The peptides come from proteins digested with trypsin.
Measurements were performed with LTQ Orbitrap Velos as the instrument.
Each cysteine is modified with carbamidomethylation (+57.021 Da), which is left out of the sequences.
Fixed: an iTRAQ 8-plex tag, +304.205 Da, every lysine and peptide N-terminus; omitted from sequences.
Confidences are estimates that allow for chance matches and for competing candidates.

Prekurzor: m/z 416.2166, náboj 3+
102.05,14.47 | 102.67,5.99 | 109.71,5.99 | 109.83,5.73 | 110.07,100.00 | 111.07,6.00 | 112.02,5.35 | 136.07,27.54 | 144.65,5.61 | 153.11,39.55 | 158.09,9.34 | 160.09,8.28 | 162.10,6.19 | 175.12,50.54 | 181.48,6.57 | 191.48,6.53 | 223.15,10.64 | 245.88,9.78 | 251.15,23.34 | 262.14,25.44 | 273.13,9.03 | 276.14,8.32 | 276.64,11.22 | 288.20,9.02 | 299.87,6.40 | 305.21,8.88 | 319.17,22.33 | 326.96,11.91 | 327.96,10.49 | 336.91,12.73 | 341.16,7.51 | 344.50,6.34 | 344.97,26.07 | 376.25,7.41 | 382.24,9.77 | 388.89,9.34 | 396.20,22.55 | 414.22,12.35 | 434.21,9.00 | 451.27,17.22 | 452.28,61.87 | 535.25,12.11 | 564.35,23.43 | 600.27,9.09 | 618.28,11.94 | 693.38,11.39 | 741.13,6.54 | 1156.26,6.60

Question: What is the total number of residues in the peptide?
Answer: Length: 8 residues.

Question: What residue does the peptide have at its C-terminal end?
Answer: Residue: arginine (R).

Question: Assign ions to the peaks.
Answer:
175.12,y1
319.17,y3
160.09,y3^2
434.21,y4
535.25,y5
452.28,b1
158.09,y1-NH3
618.28,y6-CH4SO

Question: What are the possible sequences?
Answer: FLM(ox)TDGSR [0.98]

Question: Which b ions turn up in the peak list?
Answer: b1.

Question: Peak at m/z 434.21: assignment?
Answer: The peak at m/z 434.21 is y4: the last 4 residues (DGSR), charge 1+.